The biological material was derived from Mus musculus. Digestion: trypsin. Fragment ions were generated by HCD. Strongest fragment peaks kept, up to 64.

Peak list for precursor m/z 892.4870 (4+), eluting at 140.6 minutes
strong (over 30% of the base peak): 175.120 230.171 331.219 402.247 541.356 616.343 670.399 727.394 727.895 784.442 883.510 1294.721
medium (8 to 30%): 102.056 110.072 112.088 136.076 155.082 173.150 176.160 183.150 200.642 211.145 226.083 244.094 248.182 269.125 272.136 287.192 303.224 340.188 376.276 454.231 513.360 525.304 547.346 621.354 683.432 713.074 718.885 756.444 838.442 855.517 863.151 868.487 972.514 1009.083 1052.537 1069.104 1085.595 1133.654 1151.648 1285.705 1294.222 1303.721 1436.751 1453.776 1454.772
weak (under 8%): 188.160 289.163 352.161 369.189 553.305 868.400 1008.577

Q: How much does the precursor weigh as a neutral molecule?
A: Taking the proton mass 1.00728 off the m/z and then multiplying by 4 gives 3565.919 Da.

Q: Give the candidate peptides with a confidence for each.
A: (+229.16)-TPLENVPGNLS(+79.97)PIK(+229.16)DPDRLLQDVDINR
Confidence: very high

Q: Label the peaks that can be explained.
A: y1 (175.120) | y2 (289.163) | y3 (402.247) | y5 (616.343) | y8 (972.514) | y9 (1085.595) | y10++ (621.354) | y12 (1453.776) | y12++ (727.394) | b1 (331.219) | b3 (541.356) | b4 (670.399) | b5 (784.442) | b6 (883.510) | y2-NH3 (272.136) | y12-NH3 (1436.751) | y12-NH3++ (718.885) | b15-H3PO4++ (1008.577) | a1 (303.224) | a3 (513.360) | a5 (756.444) | a6 (855.517) | internal PG (155.082) | internal PL-CO (183.150) | internal PL (211.145) | internal EN-H2O (226.083) | internal EN (244.094) | internal PGN (269.125) | internal PLE (340.188) | internal PDR (369.189) | internal PLEN (454.231) | internal PIK(+229.16)D (683.432) | Imm-E (102.056) | Imm-R-NH3 (112.088) | whole tag (230.171) | y12++ M+1 (727.895) | b15-H3PO4++ M+1 (1009.083) | y12 M+1 (1454.772)

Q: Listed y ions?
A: y1, y2, y3, y5, y8, y9, y10 and y12.